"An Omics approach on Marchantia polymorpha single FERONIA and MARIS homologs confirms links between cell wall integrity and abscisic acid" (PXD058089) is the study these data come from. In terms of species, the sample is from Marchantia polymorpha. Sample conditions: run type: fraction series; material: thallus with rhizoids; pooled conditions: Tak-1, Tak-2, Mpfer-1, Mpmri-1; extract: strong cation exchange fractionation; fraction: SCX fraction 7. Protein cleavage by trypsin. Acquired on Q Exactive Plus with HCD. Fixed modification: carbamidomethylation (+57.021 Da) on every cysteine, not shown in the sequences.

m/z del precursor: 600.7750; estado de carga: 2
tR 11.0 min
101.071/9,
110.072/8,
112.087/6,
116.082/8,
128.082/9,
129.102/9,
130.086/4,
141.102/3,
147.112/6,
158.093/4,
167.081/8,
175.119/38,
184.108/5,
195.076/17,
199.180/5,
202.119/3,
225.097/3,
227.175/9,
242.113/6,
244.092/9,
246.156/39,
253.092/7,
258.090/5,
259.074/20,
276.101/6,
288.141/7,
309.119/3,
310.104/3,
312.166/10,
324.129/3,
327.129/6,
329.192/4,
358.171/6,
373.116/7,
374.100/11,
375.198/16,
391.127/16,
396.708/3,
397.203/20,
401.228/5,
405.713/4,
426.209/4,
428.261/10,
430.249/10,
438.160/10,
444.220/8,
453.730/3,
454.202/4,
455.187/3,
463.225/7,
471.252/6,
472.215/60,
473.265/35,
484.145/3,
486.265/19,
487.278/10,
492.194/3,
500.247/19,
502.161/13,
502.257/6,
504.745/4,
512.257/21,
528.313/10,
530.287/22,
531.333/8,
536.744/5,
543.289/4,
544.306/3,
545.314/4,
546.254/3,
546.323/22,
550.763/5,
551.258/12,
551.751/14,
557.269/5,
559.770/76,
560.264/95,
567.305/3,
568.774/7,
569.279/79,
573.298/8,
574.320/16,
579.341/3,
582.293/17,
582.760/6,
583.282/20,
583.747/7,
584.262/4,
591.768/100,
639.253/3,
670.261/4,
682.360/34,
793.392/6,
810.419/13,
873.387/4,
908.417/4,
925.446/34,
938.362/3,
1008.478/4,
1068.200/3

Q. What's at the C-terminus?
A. R, arginine.

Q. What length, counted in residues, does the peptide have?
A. A total of 10 residues.

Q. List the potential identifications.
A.
1) QM(ox)DQLGHEAR [99%]

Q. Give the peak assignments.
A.
101.071,a1
110.072,immonium H
112.087,immonium R-NH3
158.093,y1-NH3
175.119,y1
244.092,DQ internal
246.156,y2
258.090,b2-H2O
259.074,b2-NH3
276.101,b2
324.129,GHE internal
327.129,b3-CH4SO
358.171,y3-NH3
373.116,b3-H2O
374.100,b3-NH3
375.198,y3
391.127,b3
396.708,y7-H2O^2
397.203,y7-NH3^2
405.713,y7^2
455.187,b4-CH4SO
463.225,y8^2
502.161,b4-NH3
504.745,y9-CH4SO^2
512.257,y4
536.744,y9^2
568.774,parent-CH4SO^2
569.279,y5
591.768,parent-H2O^2
682.360,y6
793.392,y7-NH3
810.419,y7
908.417,y8-NH3
925.446,y8
938.362,b8-NH3
1008.478,y9-CH4SO

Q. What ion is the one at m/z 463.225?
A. It is y8^2 at m/z 463.225: the last 8 residues (DQLGHEAR), charge 2+.

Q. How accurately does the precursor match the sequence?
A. Compared with the calculated m/z (600.7749), the error amounts to +0.1 ppm.

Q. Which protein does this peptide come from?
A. Protein transport protein SEC23 (AXG93_3719s1380, A0A176VM71), residues 539 to 548.